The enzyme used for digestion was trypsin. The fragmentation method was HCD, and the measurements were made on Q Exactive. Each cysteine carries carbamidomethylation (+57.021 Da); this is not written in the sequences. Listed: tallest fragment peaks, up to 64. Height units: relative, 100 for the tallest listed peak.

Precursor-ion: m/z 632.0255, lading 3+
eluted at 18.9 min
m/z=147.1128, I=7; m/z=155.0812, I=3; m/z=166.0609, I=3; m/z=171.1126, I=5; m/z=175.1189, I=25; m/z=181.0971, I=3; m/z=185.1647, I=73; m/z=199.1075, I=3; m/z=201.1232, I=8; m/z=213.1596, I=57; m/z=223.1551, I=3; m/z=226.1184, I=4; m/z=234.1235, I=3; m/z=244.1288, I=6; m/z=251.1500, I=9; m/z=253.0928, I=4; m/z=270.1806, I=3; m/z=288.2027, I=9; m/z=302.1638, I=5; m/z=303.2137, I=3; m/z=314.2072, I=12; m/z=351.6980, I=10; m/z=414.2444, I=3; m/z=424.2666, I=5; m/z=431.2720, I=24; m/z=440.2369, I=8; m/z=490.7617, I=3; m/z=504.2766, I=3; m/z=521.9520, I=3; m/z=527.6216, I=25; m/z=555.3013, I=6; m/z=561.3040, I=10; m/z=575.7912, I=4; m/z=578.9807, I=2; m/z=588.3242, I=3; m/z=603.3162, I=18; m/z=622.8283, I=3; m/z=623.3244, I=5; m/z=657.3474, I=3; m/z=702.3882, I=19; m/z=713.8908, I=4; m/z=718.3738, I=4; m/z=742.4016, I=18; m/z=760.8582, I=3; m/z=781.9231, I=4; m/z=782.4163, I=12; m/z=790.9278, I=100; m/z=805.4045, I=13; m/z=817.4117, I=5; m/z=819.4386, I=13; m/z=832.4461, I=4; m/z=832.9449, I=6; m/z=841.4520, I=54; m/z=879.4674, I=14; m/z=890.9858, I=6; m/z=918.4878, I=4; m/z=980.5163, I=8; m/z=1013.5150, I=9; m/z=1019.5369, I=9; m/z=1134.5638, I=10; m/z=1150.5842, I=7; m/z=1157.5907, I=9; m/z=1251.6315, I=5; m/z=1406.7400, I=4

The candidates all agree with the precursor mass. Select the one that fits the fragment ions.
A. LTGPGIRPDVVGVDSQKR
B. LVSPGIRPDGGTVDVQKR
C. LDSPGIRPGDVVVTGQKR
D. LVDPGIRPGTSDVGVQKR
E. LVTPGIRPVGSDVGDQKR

It's E: LVTPGIRPVGSDVGDQKR. b and y ions that find a matching peak: 4 for A, 6 for B, 5 for C, 6 for D and 17 for E.

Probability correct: 90%
Peaks accounted for:
175.12  y1
303.21  y2
431.27  y3
603.32  y5
302.16  y5^2
702.39  y6
351.70  y6^2
817.41  y7
1157.59  y11
657.35  y12^2
713.89  y13^2
742.40  y14^2
790.93  y15^2
527.62  y15^3
841.45  y16^2
561.30  y16^3
890.99  y17^2
213.16  b2
314.21  b3
414.24  y3-NH3
781.92  y15-H2O^2
782.42  y15-NH3^2
832.45  y16-H2O^2
832.94  y16-NH3^2
588.32  b12-NH3^2
185.16  a2
155.08  int. PG
171.11  int. GI
181.10  int. TP-H2O
199.11  int. TP
201.12  int. VT
226.12  int. VGS-H2O
244.13  int. VGS
424.27  int. PGIR